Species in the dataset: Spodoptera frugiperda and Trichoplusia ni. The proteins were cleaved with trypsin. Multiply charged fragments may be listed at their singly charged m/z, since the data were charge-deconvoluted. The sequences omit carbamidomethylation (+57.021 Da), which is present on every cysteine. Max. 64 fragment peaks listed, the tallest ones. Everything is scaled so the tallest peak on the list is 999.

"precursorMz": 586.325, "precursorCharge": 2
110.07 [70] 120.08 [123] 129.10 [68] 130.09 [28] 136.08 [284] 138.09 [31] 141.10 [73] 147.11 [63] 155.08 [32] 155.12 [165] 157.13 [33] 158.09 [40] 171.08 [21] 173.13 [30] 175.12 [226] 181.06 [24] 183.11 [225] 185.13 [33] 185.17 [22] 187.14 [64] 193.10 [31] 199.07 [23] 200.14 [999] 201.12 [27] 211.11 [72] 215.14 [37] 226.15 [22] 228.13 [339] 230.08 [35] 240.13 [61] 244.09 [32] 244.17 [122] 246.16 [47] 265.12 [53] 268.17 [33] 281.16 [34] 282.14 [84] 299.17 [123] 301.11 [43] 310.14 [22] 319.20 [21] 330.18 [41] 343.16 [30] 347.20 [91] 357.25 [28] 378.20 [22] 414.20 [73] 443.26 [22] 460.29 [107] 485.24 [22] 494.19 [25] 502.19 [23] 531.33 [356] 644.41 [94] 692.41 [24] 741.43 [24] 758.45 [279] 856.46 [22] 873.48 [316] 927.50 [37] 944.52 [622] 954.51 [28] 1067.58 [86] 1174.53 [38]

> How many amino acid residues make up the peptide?
It has 11 residues.

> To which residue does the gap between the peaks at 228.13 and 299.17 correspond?
Observed 71.04, residue mass 71.04, matched to alanine (A).

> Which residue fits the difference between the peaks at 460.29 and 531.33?
Here the gap is 71.04, a match for alanine (A) with its residue mass of 71.04.

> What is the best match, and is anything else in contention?
NLADNIALTAR (confidence 0.99)

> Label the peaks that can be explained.
157.13 -> internal LA-CO; 158.09 -> y1-NH3; 175.12 -> y1; 185.13 -> internal LA; 187.14 -> internal LT-CO; 200.14 -> a2; 211.11 -> b2-NH3; 215.14 -> internal LT; 228.13 -> b2; 230.08 -> internal DN; 246.16 -> y2; 281.16 -> b3-H2O; 282.14 -> b3-NH3; 299.17 -> b3; 301.11 -> internal ADN; 330.18 -> y3-NH3; 343.16 -> internal DNI; 347.20 -> y3; 414.20 -> b4; 443.26 -> y4-NH3; 460.29 -> y4; 531.33 -> y5; 644.41 -> y6; 741.43 -> y7-NH3; 758.45 -> y7; 856.46 -> y8-NH3; 873.48 -> y8; 927.50 -> y9-NH3; 944.52 -> y9

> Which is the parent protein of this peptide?
BOS complex subunit NCLN (LOC118266296, A0A9R0EWD3, Spodoptera frugiperda), residues 394 to 404 (not unique: other genes encoding it, 1).